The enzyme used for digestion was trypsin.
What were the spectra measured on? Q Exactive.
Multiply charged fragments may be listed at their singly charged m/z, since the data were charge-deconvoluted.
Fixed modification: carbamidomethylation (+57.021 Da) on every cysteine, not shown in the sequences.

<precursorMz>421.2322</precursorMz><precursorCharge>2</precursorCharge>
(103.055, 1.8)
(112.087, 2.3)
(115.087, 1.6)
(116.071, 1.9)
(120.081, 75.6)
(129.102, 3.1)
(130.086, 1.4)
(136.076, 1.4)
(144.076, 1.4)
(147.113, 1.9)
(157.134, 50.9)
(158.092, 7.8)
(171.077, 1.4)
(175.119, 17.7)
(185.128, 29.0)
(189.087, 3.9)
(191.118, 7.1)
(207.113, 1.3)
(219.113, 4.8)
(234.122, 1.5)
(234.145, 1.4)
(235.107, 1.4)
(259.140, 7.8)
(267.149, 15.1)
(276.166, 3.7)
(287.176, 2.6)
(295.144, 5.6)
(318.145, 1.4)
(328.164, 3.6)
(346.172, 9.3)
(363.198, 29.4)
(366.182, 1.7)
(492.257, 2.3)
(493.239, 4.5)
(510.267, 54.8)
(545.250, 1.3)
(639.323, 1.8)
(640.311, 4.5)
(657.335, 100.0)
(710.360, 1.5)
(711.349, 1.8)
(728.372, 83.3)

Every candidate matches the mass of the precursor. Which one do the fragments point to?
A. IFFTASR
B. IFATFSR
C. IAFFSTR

Answer: C
Matching the b and y ions to the spectrum gives 2 for A, 3 for B and 7 for C.

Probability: 99%
Fragment annotation: 175.119 -> y1 +R, 276.166 -> y2 +T, 363.198 -> y3 +S, 510.267 -> y4 +F, 657.335 -> y5 +F, 728.372 -> y6 +A, 185.128 -> b2 +IA, 158.092 -> y1-NH3, 259.140 -> y2-NH3, 346.172 -> y3-NH3, 492.257 -> y4-H2O, 493.239 -> y4-NH3, 639.323 -> y5-H2O, 640.311 -> y5-NH3, 710.360 -> y6-H2O, 711.349 -> y6-NH3, 157.134 -> a2, 171.077 -> internal ST-H2O, 189.087 -> internal ST, 191.118 -> internal AF-CO, 207.113 -> internal FS-CO, 219.113 -> internal AF, 235.107 -> internal FS, 267.149 -> internal FF-CO, 295.144 -> internal FF, 366.182 -> internal AFF, 112.087 -> imm(R-NH3), 120.081 -> imm(F)